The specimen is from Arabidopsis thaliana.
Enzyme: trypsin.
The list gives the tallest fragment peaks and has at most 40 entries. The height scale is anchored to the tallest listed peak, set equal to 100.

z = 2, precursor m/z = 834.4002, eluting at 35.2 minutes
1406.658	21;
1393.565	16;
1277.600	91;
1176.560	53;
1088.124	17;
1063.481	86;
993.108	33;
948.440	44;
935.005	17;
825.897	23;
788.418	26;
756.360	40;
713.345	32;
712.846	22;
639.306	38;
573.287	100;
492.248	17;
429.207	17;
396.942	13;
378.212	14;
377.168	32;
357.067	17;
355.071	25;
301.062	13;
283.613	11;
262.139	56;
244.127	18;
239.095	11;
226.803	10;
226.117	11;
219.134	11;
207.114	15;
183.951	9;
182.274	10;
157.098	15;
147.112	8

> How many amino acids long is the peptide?
The peptide has 15 residues.

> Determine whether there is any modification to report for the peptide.
Yes; carbamidomethylation on C8.

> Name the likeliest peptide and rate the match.
1. GVSFTIDC[Carbamidomethyl]SKPVDDK	confident, 99%

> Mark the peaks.
y1 (147.11) | y2 (262.14) | y3 (377.17) | y5 (573.29) | y7 (788.42) | y8 (948.44) | y9 (1063.48) | y10 (1176.56) | y11 (1277.60) | y11^2 (639.31) | y12^2 (712.85) | y13^2 (756.36) | b2 (157.10) | b3 (244.13) | b5 (492.25) | b13 (1406.66) | b3-18 (226.12) | precursor-17^2 (825.90) | y12^2+i (713.35)